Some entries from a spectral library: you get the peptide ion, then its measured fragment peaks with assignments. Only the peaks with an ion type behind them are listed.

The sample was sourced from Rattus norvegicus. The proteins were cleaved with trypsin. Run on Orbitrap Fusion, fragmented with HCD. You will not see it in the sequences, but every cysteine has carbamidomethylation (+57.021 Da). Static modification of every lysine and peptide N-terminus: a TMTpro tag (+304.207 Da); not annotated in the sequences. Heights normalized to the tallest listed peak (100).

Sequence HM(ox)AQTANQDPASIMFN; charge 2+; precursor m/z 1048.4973
120.081 9 immonium F
141.102 7 int PA-CO
169.097 12 int PA
201.123 8 int SI
238.119 41 int PAS-H2O
243.109 7 int NQ
251.121 24 int MF-CO
256.129 25 int PAS
279.116 13 int MF
280.129 19 y(2)
305.215 7 tag ion
358.136 14 int NQD
369.213 12 int PASI
414.279 19 a(1)
429.173 6 int ANQD
442.274 30 b(1)
525.310 11 b(2)-CH4SO
589.309 16 b(2)
596.348 8 b(3)-CH4SO
601.799 27 b(8)++
650.307 16 b(9)-H2O++
650.800 44 b(9)-NH3++
659.313 100 b(9)++
660.346 17 b(3)
707.839 8 b(10)++
724.406 19 b(4)-CH4SO
734.353 6 b(11)-H2O++
734.845 7 b(11)-NH3++
743.358 9 b(11)++
777.868 23 b(12)-H2O++
788.405 24 b(4)
825.454 9 b(5)-CH4SO
871.442 7 b(5)-H2O
889.453 13 b(5)
896.492 10 b(6)-CH4SO
960.489 18 b(6)
1010.533 11 b(7)-CH4SO
1074.533 14 b(7)
1138.592 8 b(8)-CH4SO
1202.592 7 b(8)
1253.620 25 b(9)-CH4SO
1317.618 22 b(9)
Probability correct: 0.99